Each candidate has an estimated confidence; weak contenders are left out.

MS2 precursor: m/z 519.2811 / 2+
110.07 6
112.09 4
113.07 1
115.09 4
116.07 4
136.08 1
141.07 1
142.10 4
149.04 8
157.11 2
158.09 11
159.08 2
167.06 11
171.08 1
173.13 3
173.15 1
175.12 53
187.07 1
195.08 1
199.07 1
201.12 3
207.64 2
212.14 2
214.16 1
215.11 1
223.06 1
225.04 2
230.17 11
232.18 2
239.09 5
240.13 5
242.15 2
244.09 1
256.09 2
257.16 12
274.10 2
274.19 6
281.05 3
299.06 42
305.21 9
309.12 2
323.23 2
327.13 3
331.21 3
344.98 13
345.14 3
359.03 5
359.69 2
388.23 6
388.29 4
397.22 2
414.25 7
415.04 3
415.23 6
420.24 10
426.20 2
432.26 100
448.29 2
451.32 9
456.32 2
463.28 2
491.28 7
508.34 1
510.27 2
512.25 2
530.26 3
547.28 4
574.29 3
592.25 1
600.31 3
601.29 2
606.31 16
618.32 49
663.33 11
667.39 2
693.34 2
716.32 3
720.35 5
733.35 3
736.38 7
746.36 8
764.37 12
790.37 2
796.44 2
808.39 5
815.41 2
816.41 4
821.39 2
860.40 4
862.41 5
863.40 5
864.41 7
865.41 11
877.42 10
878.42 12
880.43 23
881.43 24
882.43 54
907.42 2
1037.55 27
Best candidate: (tmtpro)-N(deam)ADGTVR (high)
Mods: a TMTpro tag on the N-terminus and deamidation on N1
Calculated mass: 1036.5474 Da
Bonds covered: 6 of 6
Source protein: Aldo-keto reductase family 1 member A1 (Akr1a1, Q9JII6)
Protein positions: 128-134
Order not fixed by the main ion series: none
Peak annotations:
imm(R-NH3) 112.09
internal GT-H2O 141.07
y1-H2O+ 157.11
y1-NH3+ 158.09
internal GT 159.08
internal TV-CO 173.13
y1+ 175.12
internal AD 187.07
internal TV 201.12
internal ADG 244.09
internal DGT-H2O 256.09
y2-NH3+ 257.16
internal DGT 274.10
y2+ 274.19
whole tag 305.21
internal ADGT 345.14
y4-H2O+ 414.25
y4-NH3+ 415.23
b1+ 420.24
y4+ 432.26
a2+ 463.28
b2+ 491.28
precursor-H2O++ 510.27
y5-NH3+ 530.26
y5+ 547.28
y6-H2O+ 600.31
y6-NH3+ 601.29
b3+ 606.31
y6+ 618.32
b4+ 663.33
a5+ 736.38
b5-H2O+ 746.36
b5+ 764.37
precursor+ 1037.55

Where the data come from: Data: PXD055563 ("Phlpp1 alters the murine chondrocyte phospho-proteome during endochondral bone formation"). The sample analysed here came from Mus musculus. Proteins were subjected to digestion with trypsin. Instrument | Orbitrap Fusion Lumos.